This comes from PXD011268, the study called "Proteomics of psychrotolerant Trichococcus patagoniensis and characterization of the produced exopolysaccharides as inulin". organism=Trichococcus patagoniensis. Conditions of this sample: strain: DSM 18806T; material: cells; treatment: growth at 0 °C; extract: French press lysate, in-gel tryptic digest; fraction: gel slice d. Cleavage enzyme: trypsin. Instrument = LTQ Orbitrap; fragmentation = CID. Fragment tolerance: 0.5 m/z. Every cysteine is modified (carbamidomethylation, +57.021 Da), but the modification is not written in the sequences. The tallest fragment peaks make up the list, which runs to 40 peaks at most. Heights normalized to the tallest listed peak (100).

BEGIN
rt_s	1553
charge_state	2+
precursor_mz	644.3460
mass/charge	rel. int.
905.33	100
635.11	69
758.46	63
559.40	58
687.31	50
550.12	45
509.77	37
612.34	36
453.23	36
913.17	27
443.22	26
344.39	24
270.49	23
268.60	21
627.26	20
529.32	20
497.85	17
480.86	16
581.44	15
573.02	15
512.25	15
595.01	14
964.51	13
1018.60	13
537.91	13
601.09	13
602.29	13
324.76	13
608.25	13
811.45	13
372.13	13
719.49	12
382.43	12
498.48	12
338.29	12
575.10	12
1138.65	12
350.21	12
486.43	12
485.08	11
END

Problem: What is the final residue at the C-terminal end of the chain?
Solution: It is arginine (R).

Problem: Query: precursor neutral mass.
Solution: Neutral mass: 1286.677 Da; formula: (m/z − 1.00728) × 2.

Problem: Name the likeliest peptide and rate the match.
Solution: GLVIFAHGSGSSR
Posterior probability: 0.99
Not ruled out: -

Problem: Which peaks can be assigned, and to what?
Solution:
* 344.39 = y7^2
* 453.23 = y9^2
* 509.77 = y10^2
* 512.25 = b5-18
* 550.12 = y6
* 559.40 = y11^2
* 635.11 = parent-18^2
* 687.31 = y7
* 758.46 = y8
* 905.33 = y9
* 1018.60 = y10

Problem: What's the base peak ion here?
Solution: The ion y9 gives the peak at m/z 905.33; it corresponds to the last 9 residues (FAHGSGSSR), charge 1+.